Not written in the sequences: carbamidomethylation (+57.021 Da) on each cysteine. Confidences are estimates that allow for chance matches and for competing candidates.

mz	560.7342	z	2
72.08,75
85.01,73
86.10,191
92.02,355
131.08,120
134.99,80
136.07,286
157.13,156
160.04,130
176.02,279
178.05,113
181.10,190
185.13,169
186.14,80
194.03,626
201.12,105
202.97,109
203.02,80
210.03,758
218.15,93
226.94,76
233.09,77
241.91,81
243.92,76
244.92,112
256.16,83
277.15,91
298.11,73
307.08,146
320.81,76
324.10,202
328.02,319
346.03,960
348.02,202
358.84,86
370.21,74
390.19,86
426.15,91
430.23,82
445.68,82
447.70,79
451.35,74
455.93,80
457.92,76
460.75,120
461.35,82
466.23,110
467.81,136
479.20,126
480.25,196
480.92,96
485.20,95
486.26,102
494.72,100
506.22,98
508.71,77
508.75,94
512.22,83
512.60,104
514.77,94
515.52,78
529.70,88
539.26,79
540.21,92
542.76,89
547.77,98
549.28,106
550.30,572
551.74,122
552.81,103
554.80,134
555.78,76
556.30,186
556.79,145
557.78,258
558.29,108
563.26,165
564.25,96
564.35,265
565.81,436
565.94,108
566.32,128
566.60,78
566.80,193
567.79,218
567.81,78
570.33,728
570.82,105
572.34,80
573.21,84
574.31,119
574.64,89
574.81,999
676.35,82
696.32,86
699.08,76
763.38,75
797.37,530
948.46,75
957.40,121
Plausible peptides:
1. YCTDTDFAK 0.90
Chemical formula: C48H69N11O18S; Precursor mass error: -0.4 ppm; Backbone bonds with an ion: 5 of 8; Neutral mass: 1119.454 Da; Order not fixed by the main ion series: D4-T5, D6-F7, A8-K9
Peak labels: {"797.37": "y7+", "136.07": "Y immonium", "324.10": "b2+", "480.25": "y4+", "479.20": "y8++", "551.74": "precursor-H2O++", "957.40": "y8+", "201.12": "y2-NH3+", "218.15": "y2+", "390.19": "y7-H2O++", "696.32": "y6+"}

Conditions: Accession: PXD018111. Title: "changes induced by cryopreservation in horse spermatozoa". Biological source: Equus caballus. Sample conditions: material: spermatozoa; method: UHPLC-Q-TOF MS/MS, positive mode. The protease used was trypsin. For these spectra the fragmentation method was CID.